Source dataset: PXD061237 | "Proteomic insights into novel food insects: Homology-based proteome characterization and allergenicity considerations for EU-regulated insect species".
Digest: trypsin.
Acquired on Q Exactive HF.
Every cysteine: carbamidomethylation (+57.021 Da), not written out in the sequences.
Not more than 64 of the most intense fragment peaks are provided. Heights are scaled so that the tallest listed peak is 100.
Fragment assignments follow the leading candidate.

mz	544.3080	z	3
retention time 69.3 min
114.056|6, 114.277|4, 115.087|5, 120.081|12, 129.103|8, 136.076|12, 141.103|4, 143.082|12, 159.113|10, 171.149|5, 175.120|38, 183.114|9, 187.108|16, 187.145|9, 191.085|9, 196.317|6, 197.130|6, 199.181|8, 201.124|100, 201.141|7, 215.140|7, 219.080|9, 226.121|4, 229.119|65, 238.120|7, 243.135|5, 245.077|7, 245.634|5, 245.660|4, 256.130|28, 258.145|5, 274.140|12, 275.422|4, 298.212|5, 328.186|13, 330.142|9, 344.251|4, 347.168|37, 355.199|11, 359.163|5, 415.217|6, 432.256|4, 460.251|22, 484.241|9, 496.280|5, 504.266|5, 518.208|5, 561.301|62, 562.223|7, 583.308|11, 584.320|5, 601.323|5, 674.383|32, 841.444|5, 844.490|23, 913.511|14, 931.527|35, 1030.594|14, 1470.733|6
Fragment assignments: 201.124 is a2, 229.119 is b2, 561.301 is y5, 175.120 is y1, 347.168 is y3, 931.527 is y9, 674.383 is y6, 256.130 is int. VSS-H2O, 844.490 is y8, 460.251 is y4, 187.108 is int. VS, 1030.594 is y10, 913.511 is y9-H2O, 328.186 is b3, 274.140 is int. VSS, 583.308 is b6-H2O, 159.113 is int. VS-CO, 330.142 is y3-NH3, 484.241 is b5-H2O, 187.145 is int. LT-CO, 215.140 is int. LT, 415.217 is b4, 197.130 is int. LT-H2O, 258.145 is int. SGL, 601.323 is b6
Peptide candidates:
1. DLVSSVVSGLLTIGDR (very high)
Monoisotopic mass: 1629.8938 Da; Precursor error: +5.2 ppm; Explained intensity: 73%; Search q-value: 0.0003; Source protein: ATP-citrate synthase (HERILL_LOCUS203, A0A7R8YNY5); Residues: 28-43; Precursor neutral mass: 1629.902 Da; Residues the ladder does not order: D1-L2, S5-V6, G9-L10, G14-D15